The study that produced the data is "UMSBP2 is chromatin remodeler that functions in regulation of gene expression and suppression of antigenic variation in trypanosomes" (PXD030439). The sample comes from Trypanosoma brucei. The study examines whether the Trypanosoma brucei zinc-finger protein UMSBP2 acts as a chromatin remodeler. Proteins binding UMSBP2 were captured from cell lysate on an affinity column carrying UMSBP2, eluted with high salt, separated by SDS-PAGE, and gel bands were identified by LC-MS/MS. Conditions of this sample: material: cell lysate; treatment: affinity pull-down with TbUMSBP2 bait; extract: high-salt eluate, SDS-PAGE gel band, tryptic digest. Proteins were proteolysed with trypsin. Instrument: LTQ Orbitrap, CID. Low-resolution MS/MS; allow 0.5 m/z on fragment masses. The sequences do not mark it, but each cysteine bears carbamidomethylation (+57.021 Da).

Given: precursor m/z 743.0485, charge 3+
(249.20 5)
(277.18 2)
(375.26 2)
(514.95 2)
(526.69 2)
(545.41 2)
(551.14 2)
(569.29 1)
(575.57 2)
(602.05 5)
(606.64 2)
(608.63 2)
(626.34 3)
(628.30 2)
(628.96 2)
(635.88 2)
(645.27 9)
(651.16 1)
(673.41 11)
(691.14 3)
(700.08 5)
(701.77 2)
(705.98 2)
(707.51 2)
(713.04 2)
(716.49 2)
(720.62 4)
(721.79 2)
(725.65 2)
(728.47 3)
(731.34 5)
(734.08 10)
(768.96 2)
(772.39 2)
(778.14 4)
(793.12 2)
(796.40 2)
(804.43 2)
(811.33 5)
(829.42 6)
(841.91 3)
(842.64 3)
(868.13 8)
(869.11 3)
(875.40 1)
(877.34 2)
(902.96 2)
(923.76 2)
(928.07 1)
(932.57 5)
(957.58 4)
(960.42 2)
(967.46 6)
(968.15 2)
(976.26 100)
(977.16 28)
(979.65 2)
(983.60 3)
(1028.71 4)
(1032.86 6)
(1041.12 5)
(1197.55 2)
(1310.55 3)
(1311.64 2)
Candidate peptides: {"YLSENETLQVAQGVAGAVLDK and a sodium ion in place of a proton (+21.982 Da), position not fixed by the fragments": "probable, 90%"}
Protein: Inosine-5'-monophosphate dehydrogenase (P50098)
Protein positions: 424-444
Taxon: Trypanosoma brucei
What each peak is:
* 673.41 = y7
* 829.42 = y9 +GV
* 957.58 = y10 +Q
* 1028.71 = y11 +A
* 868.13 = y17++
* 932.57 = y18++ +E
* 976.26 = y19++ +S
* 700.08 = b12++
* 728.47 = b13++ +G
* 778.14 = b14++ +V
* 841.91 = b16++ +AG
* 983.60 = b19++ +AVL
* 1041.12 = b20++ +D
* 768.96 = b14-H2O++
* 804.43 = b15-H2O++
* 249.20 = a2